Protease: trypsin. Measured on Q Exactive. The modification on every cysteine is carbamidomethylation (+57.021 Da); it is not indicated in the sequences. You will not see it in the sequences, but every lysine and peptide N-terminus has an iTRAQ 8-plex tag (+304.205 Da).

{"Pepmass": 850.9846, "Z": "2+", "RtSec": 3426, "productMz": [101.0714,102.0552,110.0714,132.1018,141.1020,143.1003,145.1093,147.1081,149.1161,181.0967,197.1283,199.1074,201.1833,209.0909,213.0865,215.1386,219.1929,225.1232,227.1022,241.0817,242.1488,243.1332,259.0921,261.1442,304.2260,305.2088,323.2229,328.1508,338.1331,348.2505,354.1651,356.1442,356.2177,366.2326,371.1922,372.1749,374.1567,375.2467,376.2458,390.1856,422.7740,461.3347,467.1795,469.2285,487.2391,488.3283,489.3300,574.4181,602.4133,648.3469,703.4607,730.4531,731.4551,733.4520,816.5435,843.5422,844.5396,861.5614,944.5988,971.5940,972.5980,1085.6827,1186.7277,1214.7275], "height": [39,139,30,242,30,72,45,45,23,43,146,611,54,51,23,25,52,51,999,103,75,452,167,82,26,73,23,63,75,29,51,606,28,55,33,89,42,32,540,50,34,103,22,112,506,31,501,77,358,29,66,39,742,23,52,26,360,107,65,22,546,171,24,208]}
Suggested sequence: ALLELQLEPEEL, firm
Modifications: only the fixed ones
Error: -0.2 ppm
Intensity explained: 87%
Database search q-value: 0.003
Peptide ends: one end was not made by the enzyme
Order not shown by the fragments: none
Peak labels:
101.0714	imm. Q
102.0552	imm. E
132.1018	y_1
199.1074	internal-EP-CO
209.0909	internal-EP-H2O
227.1022	internal-EP
241.0817	internal-EE-H2O
242.1488	internal-LQ
243.1332	y_2-H2O
259.0921	internal-EE
261.1442	y_2
305.2088	intact tag
338.1331	internal-EPE-H2O
348.2505	a_1
356.1442	internal-EPE
356.2177	internal-LLE
371.1922	internal-ELQ
372.1749	y_3-H2O
376.2458	b_1
390.1856	y_3
461.3347	a_2
469.2285	y_4-H2O
487.2391	y_4
489.3300	b_2
574.4181	a_3
602.4133	b_3
703.4607	a_4
731.4551	b_4
816.5435	a_5
844.5396	b_5
944.5988	a_6
972.5980	b_6
1085.6827	b_7
1186.7277	a_8
1214.7275	b_8